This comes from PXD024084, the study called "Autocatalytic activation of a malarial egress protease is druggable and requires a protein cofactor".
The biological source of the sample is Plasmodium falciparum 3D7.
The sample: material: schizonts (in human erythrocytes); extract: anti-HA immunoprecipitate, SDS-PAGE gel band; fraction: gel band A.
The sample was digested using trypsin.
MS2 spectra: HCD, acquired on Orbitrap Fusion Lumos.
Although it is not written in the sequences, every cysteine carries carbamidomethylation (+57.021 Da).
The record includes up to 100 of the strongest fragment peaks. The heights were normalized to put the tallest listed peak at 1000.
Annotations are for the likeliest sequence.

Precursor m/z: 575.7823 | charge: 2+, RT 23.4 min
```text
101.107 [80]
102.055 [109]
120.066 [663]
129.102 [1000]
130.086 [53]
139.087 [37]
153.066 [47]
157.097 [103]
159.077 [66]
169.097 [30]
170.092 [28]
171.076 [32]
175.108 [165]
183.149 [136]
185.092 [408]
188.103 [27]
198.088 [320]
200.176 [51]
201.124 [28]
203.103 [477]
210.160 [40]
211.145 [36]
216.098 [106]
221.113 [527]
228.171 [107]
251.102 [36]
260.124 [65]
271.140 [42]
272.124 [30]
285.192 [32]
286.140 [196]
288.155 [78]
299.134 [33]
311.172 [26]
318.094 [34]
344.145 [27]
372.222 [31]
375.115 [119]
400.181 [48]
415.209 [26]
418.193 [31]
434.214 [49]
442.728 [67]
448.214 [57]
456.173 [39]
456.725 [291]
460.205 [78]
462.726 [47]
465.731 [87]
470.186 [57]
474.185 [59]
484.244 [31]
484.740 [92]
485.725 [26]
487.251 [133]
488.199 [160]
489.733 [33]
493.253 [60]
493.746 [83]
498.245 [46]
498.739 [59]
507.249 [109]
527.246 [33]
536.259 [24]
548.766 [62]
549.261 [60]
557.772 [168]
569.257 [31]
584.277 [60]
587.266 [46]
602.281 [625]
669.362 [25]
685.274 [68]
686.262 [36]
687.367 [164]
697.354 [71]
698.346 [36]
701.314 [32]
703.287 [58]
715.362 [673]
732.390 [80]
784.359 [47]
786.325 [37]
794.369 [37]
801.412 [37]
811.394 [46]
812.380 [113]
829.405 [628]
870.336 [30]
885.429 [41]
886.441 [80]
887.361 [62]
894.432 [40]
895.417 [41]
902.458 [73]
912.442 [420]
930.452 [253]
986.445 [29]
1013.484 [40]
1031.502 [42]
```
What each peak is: y_1 +T at 120.07, y_2 +T at 221.11, b_2 +KV at 228.17, b_3 +G at 285.19, b_4 +S at 372.22, b_5 +D at 487.25, b_6 +D at 602.28, b_7 +L at 715.36, b_8 +N at 829.41, b_8 2+ at 415.21, b_9 +T at 930.45, b_9 2+ at 465.73, b_10 +T at 1031.50, y_1-H2O at 102.06, y_2-H2O at 203.10, y_4-H2O at 418.19, b_2-H2O at 210.16, b_2-NH3 at 211.15, b_7-H2O at 697.35, b_8-H2O at 811.39, b_8-NH3 at 812.38, b_9-H2O at 912.44, b_9-H2O 2+ at 456.73, b_10-H2O at 1013.48, b_10-H2O 2+ at 507.25, a_1 at 101.11, a_2 at 200.18, a_7 at 687.37, a_8 at 801.41, a_9 at 902.46, int(VG-CO) at 129.10, int(VG) at 157.10, int(NT-CO) at 188.10, int(NT-H2O) at 198.09, int(NT) at 216.10, int(SDD) at 318.09, int(DDL) at 344.15, int(GSDD) at 375.12
Proposed sequence: KVGSDDLNTTT
Estimated confidence: 99%
Mass error: -1.1 ppm
Share of listed intensity explained: 67%
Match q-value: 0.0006
Protein: Serine-repeat antigen protein 6 (SERA6, Q9TY96)
Specificity: one end was not made by the enzyme